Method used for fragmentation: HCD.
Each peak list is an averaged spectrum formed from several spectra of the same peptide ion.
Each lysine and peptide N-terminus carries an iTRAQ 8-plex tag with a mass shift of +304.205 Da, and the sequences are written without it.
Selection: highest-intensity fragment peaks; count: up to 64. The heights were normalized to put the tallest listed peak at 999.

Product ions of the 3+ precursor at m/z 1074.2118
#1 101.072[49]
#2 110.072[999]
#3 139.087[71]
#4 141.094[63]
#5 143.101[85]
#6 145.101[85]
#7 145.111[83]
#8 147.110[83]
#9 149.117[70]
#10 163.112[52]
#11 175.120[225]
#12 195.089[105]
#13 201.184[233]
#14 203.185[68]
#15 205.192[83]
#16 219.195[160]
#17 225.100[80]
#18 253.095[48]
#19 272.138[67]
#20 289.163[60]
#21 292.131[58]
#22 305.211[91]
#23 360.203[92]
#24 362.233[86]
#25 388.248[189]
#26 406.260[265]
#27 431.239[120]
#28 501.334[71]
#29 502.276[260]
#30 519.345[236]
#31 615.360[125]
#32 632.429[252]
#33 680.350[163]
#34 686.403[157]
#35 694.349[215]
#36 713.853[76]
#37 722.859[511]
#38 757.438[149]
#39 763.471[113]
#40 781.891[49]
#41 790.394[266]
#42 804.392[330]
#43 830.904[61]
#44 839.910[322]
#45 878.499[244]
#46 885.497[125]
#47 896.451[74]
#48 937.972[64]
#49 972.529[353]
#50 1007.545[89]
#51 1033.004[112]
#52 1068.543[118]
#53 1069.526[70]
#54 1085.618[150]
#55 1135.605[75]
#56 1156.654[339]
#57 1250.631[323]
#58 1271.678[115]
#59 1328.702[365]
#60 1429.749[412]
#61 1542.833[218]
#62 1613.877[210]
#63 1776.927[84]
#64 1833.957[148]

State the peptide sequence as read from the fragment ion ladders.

The precursor sits at m/z 1074.2118 with charge 3+, so the neutral mass is 3219.614 Da.

The y ions, taken from the C-terminus, build up from water plus a proton (19.018):
y1 175.120: +156.102 = R
y2 289.163: +114.043 = N
y3 360.203: +71.040 = A
y4 431.239: +71.036 = A
y5 502.276: +71.037 = A
y6 615.360: +113.084 = L/I
y7 686.403: +71.043 = A
y8 757.438: +71.035 = A
y9 885.497: +128.059 = Q
y10 972.529: +87.032 = S
y11 1085.618: +113.089 = L/I
y12 1156.654: +71.036 = A
y13 1271.678: +115.024 = D
y14 1328.702: +57.024 = G
y15 1429.749: +101.047 = T
y16 1542.833: +113.084 = L/I
y17 1613.877: +71.044 = A
y18 1776.927: +163.050 = Y
y19 1833.957: +57.030 = G
Interval from the last y ion to the full peptide (MH+): 1386.66 = an unassigned stretch

In the b series, reading runs from the N-terminus and begins at a proton (1.007):
b1 406.260: +405.253 = T with the terminal +304.21
b2 519.345: +113.085 = L/I
b3 632.429: +113.084 = L/I
b4 763.471: +131.042 = M
b5 878.499: +115.028 = D
b6 1007.545: +129.046 = E
b7 1135.605: +128.060 = Q
b8 1250.631: +115.026 = D

Given the precursor mass, the b ion at 1250.631 and the y ion at 1833.957 break bonds that are 137.04 apart: H

Matched peptide: TLLMDEQDHGYALTGDALSQAAIAAANR. Calculated mass: 3219.614 Da. These steps cannot tell L from I.

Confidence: high, 99%
Ions assigned: y1 at 175.120, y2 at 289.163, y3 at 360.203, y4 at 431.239, y5 at 502.276, y6 at 615.360, y7 at 686.403, y8 at 757.438, y9 at 885.497, y10 at 972.529, y11 at 1085.618, y12 at 1156.654, y13 at 1271.678, y14 at 1328.702, y15 at 1429.749, y16 at 1542.833, y17 at 1613.877, y18 at 1776.927, y19 at 1833.957, b1 at 406.260, b2 at 519.345, b3 at 632.429, b4 at 763.471, b5 at 878.499, b6 at 1007.545, b7 at 1135.605, b8 at 1250.631, b9^2+ at 694.349, b10^2+ at 722.859, b11^2+ at 804.392, b12^2+ at 839.910, b13^2+ at 896.451, b16^2+ at 1033.004, y2-17 at 272.138, b2-18 at 501.334, b10-18^2+ at 713.853, b12-18^2+ at 830.904, b14-18^2+ at 937.972, int HG at 195.089, int DH-28 at 225.100, int DH at 253.095, int GYA at 292.131, Q immonium at 101.072, H immonium at 110.072, whole tag at 305.211